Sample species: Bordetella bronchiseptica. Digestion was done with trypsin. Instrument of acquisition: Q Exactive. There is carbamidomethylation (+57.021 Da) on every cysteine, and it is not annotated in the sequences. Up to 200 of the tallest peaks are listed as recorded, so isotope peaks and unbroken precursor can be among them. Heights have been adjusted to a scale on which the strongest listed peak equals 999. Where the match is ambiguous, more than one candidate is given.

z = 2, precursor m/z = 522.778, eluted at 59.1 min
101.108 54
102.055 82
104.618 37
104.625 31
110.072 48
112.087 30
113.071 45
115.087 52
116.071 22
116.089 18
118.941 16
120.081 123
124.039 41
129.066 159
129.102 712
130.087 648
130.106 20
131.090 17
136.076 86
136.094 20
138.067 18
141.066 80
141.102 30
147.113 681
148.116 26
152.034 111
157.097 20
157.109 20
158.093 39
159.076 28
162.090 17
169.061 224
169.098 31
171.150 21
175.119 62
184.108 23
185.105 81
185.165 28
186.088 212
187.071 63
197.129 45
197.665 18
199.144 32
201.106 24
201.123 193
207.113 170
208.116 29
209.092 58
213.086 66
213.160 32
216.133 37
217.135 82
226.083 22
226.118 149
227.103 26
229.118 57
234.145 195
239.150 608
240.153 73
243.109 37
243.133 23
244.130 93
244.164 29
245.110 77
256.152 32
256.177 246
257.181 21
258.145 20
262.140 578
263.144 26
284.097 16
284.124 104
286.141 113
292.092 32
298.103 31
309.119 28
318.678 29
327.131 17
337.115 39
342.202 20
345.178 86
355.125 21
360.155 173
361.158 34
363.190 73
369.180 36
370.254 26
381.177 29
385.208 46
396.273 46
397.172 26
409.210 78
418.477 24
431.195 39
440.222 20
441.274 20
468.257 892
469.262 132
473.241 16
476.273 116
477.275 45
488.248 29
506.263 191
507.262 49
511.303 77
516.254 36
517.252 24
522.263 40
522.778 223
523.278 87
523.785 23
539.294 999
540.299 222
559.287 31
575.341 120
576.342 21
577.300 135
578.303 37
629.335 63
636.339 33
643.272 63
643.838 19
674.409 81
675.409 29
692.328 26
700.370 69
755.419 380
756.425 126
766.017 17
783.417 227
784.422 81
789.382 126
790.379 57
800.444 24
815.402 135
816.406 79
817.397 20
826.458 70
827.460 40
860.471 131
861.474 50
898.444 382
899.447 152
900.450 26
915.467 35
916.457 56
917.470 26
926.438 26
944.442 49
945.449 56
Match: VRPDAPFDK
Confidence in the match: secure, 99%
Also possible: none in contention
PTMs: none; Formula: C47H73N13O14; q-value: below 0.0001; From protein: S-(hydroxymethyl)glutathione dehydrogenase (L490_4660, A0ABR4RK90); Location: 155-163; Taxon: Bordetella bronchiseptica; Precursor neutral mass: 1043.541 Da
Peak identities: immonium K (101.108), immonium R-NH3 (112.087), immonium F (120.081), y1-H2O (129.102), y1-NH3 (130.087), y1-H2O 13C (130.106), y1-NH3 13C (131.090), int. AP-CO (141.102), y1 (147.113), y1 13C (148.116), int. DA-CO (159.076), int. AP (169.098), int. DA (187.071), int. PD (213.086), b4-NH3++ (226.118), b2-NH3 (239.150), b2-NH3 13C (240.153), y2-H2O (244.130), y2-NH3 (245.110), b2 (256.177), b2 13C (257.181), y2 (262.140), y2 13C (263.144), int. PDA (284.124), b6++ (318.678), int. PFD (360.155), int. PFD 13C (361.158), int. PDAP (381.177), y3 (409.210), int. DAPF (431.195), b4 (468.257), b4 13C (469.262), y8++ (473.241), y4-H2O (488.248), y4 (506.263), y4 13C (507.262), a5 (511.303), precursor++ (522.778), precursor++ 13C (523.278), b5 (539.294), b5 13C (540.299), y5-H2O (559.287), y5 (577.300), y5 13C (578.303), int. PDAPFD (643.272), y6 (692.328), a7 (755.419), a7 13C (756.425), b7 (783.417), b7 13C (784.422), y7 (789.382), y7 13C (790.379), b8 (898.444)
Apparently also in the isolation window: GQGEVVLESK, charge 2, m/z 523.28; its peaks: b2 (186.088), y2 (234.145), b3 (243.109), y3 (363.190), y4 (476.273), y5 (575.341), y6 (674.409), y8 (860.471), b9 (899.447)